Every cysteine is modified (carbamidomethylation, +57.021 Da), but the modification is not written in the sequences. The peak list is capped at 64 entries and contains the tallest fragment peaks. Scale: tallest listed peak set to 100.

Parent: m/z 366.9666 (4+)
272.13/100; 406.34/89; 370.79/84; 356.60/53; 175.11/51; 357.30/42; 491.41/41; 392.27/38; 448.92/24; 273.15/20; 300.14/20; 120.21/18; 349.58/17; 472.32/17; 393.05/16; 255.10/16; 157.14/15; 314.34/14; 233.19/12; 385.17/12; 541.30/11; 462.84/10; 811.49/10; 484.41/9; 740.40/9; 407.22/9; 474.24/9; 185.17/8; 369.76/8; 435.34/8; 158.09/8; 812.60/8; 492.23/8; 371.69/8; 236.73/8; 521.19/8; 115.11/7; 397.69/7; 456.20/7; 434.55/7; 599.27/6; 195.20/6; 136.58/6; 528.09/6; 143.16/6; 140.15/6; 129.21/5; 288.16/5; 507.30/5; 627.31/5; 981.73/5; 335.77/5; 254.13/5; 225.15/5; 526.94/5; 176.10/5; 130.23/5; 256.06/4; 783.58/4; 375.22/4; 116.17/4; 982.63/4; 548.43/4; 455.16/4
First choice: IADRFHAIGVIPR
Reliability: confident
Other candidates: none
Modified residues: none | Molecular formula: C67H109N21O16 | Backbone bonds with an ion: 10 of 12 | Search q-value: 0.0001 | Measured neutral mass: 1463.837 Da | Order not fixed by the main ion series: I1-A2, F5-H6
Assigned peaks: 272.13 y_2, 406.34 b_7++, 370.79 b_6++, 175.11 y_1, 491.41 b_9++, 300.14 b_3, 120.21 F immonium, 255.10 y_2-NH3, 157.14 a_2 or y_1-H2O, 385.17 y_3, 541.30 y_5, 462.84 b_8++, 811.49 b_7, 484.41 y_4, 740.40 b_6, 185.17 b_2, 456.20 b_4, 136.58 y_2++, 254.13 y_2-H2O

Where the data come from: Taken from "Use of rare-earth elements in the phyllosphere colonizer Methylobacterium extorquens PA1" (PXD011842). The sample derives from Methylorubrum extorquens PA1. Conditions of this sample: strain: PA1; material: bacterial cells; setting: in planta (Arabidopsis thaliana phyllosphere). Protease: trypsin. These are HCD spectra acquired on Orbitrap Fusion. Expect fragment mass errors of up to 0.5 m/z.